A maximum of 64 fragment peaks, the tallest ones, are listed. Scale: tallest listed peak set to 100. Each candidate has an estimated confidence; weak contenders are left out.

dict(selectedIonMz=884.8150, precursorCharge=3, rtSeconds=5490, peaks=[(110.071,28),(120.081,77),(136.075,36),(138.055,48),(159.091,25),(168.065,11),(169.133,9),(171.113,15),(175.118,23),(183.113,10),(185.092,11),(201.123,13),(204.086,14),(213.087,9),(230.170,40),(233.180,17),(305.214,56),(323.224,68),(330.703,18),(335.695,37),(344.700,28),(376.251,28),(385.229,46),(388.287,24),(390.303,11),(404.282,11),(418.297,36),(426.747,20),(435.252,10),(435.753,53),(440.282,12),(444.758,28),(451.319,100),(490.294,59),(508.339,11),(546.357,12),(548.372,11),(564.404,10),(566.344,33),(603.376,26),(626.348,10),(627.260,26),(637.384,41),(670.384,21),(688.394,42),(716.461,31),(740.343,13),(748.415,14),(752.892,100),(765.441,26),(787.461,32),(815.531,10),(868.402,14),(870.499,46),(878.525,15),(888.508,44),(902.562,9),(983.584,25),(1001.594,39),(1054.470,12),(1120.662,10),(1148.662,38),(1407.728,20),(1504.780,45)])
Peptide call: [TMTpro]-ANPTVTLFPPSSEELQAN[Deamidated]K[TMTpro]
How sure: 0.99
Calculated monoisotopic mass: 2651.4303 Da
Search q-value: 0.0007
Precursor neutral mass: 2651.423 Da
Order not fixed by the main ion series: P3-T4, P10-E14
Peak labels:
Imm-F: 120.081
internal-TV-H2O: 183.113
internal-PS: 185.092
internal-TV: 201.123
intact tag: 305.214
b1: 376.251
y1: 451.319
b2: 490.294
y2: 566.344
internal-PPSSEE: 627.260
y3: 637.384
b4-H2O: 670.384
b4: 688.394
y4-NH3: 748.415
y11 2+: 752.892
y4: 765.441
b5: 787.461
b6-H2O: 870.499
y5: 878.525
b6: 888.508
b7-H2O: 983.584
b7: 1001.594
a8: 1120.662
b8: 1148.662
y10: 1407.728
y11: 1504.780

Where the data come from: The sample was obtained from Homo sapiens. Digestion enzyme: trypsin. Run on Orbitrap Exploris 480, fragmented with HCD.